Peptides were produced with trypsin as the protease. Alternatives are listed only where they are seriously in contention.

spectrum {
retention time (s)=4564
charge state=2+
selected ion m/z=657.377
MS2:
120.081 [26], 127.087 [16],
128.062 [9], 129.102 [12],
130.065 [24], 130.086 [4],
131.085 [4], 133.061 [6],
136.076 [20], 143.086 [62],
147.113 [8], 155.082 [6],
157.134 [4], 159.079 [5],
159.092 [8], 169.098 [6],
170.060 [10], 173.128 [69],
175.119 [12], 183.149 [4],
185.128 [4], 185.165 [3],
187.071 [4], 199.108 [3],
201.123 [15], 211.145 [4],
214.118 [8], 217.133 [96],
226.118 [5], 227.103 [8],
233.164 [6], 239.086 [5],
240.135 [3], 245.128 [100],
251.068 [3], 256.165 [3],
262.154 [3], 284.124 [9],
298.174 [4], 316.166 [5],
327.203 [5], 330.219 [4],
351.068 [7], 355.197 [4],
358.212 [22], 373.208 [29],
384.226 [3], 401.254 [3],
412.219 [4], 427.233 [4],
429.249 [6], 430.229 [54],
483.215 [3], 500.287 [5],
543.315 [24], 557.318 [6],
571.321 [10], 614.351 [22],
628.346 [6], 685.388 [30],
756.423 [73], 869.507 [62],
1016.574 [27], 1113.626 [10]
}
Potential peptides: {"SLPFIAAALGPEK": "99%"}
Modified residues: none
Chemical formula: C62H100N14O17
Theoretical neutral mass: 1312.7391 Da
Backbone bonds with an ion: 10 of 12
Measured neutral mass: 1312.739 Da
Order not shown by the fragments: S1-L2, P11-E12
Identified fragments: 120.08 (imm(F)) | 127.09 (internal-GP-CO) | 129.10 (y1-H2O) | 130.09 (y1-NH3) | 147.11 (y1) | 155.08 (internal-GP) | 157.13 (internal-IA-CO) | 173.13 (a2) | 183.15 (internal-LP-CO) | 185.13 (internal-IA) | 199.11 (internal-PE-CO) | 201.12 (b2) | 211.15 (internal-LP) | 214.12 (internal-AAA) | 217.13 (internal-PF-CO) | 227.10 (internal-PE) | 245.13 (internal-PF) | 256.17 (internal-IAA) | 284.12 (internal-GPE) | 298.17 (b3) | 327.20 (internal-IAAA) | 355.20 (y3-H2O) | 358.21 (internal-LPF) | 373.21 (y3) | 412.22 (y4-H2O) | 427.23 (b4-H2O) | 429.25 (internal-PFIA) | 430.23 (y4) | 500.29 (internal-PFIAA) | 543.32 (y5) | 557.32 (y11++) | 571.32 (internal-PFIAAA) | 614.35 (y6) | 685.39 (y7) | 756.42 (y8) | 869.51 (y9) | 1016.57 (y10) | 1113.63 (y11)